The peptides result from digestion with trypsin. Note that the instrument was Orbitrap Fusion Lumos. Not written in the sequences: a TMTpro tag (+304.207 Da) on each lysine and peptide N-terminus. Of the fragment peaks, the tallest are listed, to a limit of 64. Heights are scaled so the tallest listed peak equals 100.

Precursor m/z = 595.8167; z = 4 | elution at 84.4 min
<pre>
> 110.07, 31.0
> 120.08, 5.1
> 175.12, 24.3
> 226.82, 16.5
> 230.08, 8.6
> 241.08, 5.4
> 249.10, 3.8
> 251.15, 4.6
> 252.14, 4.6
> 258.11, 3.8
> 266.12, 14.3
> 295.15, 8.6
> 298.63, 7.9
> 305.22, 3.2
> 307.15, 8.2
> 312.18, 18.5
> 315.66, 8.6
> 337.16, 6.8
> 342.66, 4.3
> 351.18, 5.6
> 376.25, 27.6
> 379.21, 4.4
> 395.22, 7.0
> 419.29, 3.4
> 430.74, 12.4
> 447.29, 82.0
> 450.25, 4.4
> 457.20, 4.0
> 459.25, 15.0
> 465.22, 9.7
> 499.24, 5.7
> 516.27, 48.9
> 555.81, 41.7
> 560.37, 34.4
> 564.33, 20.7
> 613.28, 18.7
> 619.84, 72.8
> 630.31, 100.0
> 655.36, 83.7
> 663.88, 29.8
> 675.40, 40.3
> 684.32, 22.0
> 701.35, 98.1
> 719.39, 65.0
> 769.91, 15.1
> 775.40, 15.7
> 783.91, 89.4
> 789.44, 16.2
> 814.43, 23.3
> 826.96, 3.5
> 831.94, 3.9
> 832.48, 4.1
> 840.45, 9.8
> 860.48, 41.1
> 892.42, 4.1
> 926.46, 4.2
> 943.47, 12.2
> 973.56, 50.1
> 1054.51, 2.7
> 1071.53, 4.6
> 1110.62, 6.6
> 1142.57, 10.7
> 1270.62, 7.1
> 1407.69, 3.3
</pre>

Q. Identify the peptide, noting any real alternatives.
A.
  AAIDNAIHQAQELANGFHR	99%

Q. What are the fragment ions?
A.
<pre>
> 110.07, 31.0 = imm H
> 120.08, 5.1 = imm F
> 175.12, 24.3 = y1
> 226.82, 16.5 = ?
> 230.08, 8.6 = internal-DN
> 241.08, 5.4 = ?
> 249.10, 3.8 = ?
> 251.15, 4.6 = internal-IH
> 252.14, 4.6 = ?
> 258.11, 3.8 = internal-QE
> 266.12, 14.3 = internal-HQ
> 295.15, 8.6 = y2-NH3
> 298.63, 7.9 = ?
> 305.22, 3.2 = intact tag
> 307.15, 8.2 = y5-NH3++
> 312.18, 18.5 = y2
> 315.66, 8.6 = y5++
> 337.16, 6.8 = internal-HQA
> 342.66, 4.3 = y6-NH3++
> 351.18, 5.6 = y6++
> 376.25, 27.6 = b1
> 379.21, 4.4 = internal-IHQ
> 395.22, 7.0 = ?
> 419.29, 3.4 = a2
> 430.74, 12.4 = ?
> 447.29, 82.0 = b2
> 450.25, 4.4 = internal-AIHQ
> 457.20, 4.0 = internal-QAQE
> 459.25, 15.0 = y3
> 465.22, 9.7 = internal-HQAQ
> 499.24, 5.7 = y4-NH3
> 516.27, 48.9 = y4
> 555.81, 41.7 = b8++
> 560.37, 34.4 = b3
> 564.33, 20.7 = ?
> 613.28, 18.7 = y5-NH3
> 619.84, 72.8 = b9++
> 630.31, 100.0 = y5
> 655.36, 83.7 = b10++
> 663.88, 29.8 = ?
> 675.40, 40.3 = b4
> 684.32, 22.0 = y6-NH3
> 701.35, 98.1 = y6
> 719.39, 65.0 = b11++
> 769.91, 15.1 = ?
> 775.40, 15.7 = b12-NH3++
> 783.91, 89.4 = b12++
> 789.44, 16.2 = b5
> 814.43, 23.3 = y7
> 826.96, 3.5 = ?
> 831.94, 3.9 = b13-NH3++
> 832.48, 4.1 = ?
> 840.45, 9.8 = b13++
> 860.48, 41.1 = b6
> 892.42, 4.1 = ?
> 926.46, 4.2 = ?
> 943.47, 12.2 = y8
> 973.56, 50.1 = b7
> 1054.51, 2.7 = y9-NH3
> 1071.53, 4.6 = y9
> 1110.62, 6.6 = b8
> 1142.57, 10.7 = y10
> 1270.62, 7.1 = y11
> 1407.69, 3.3 = y12
</pre>

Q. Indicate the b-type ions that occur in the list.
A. b1, b2, b3, b4, b5, b6, b7, b8, b9, b10, b11, b12 and b13.